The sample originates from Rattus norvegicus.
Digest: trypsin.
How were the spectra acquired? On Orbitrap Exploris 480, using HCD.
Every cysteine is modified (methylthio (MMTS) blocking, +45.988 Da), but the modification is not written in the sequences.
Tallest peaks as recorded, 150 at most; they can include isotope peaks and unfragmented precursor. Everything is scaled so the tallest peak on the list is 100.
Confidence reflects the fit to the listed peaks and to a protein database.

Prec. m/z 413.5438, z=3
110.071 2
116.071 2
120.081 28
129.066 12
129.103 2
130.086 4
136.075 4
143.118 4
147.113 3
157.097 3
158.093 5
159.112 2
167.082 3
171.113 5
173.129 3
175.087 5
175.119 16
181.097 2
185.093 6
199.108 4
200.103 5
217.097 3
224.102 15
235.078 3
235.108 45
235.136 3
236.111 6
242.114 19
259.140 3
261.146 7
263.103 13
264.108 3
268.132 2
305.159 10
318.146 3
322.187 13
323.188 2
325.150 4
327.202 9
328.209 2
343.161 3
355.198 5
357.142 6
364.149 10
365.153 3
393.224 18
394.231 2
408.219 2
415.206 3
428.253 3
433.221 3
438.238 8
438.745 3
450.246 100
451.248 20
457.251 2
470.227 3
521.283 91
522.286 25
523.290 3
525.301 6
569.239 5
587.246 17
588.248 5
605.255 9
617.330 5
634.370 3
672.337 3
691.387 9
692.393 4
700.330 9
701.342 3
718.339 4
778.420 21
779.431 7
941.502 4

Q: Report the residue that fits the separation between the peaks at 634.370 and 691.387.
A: Taking the difference yields 57.017, in agreement with glycine (G), residue mass 57.021.

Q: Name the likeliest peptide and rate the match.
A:
1. DFTPSGIAGAFR (prob. 99%)

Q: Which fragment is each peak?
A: 120.081 F immonium, 129.066 AG internal, 143.118 GI-CO internal, 157.097 PS-CO internal, 158.093 y1-NH3, 167.082 PS-H2O internal, 171.113 GI internal, 175.119 y1, 181.097 TP-H2O internal, 185.093 PS internal, 199.108 TP internal, 200.103 AGA internal, 224.102 PSG-H2O internal, 235.108 a2, 236.111 a2+i, 242.114 PSG internal, 261.146 y5(2+), 263.103 b2, 264.108 b2+i, 305.159 y2-NH3, 322.187 y2, 323.188 y2+i, 343.161 TPSG internal, 355.198 PSGI internal, 364.149 b3, 365.153 b3+i, 393.224 y3, 394.231 y3+i, 433.221 y4-NH3, 438.238 y9(2+), 450.246 y4, 451.248 y4+i, 521.283 y5, 522.286 y5+i, 523.290 y5+2i, 587.246 b6-H2O, 588.248 b6-H2O+i, 605.255 b6, 634.370 y6, 691.387 y7, 692.393 y7+i, 700.330 b7-H2O, 718.339 b7, 778.420 y8

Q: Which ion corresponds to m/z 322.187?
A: The m/z 322.187 peak is y2, meaning the last 2 residues (FR), charge 1+.

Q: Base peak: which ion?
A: m/z 450.246: y4, the last 4 residues (GAFR), charge 1+.

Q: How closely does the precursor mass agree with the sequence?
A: The deviation from the calculated m/z of 413.5437 is +0.4 ppm.

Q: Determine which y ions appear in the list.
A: y1, y2, y3, y4, y5, y6, y7, y8 and y9.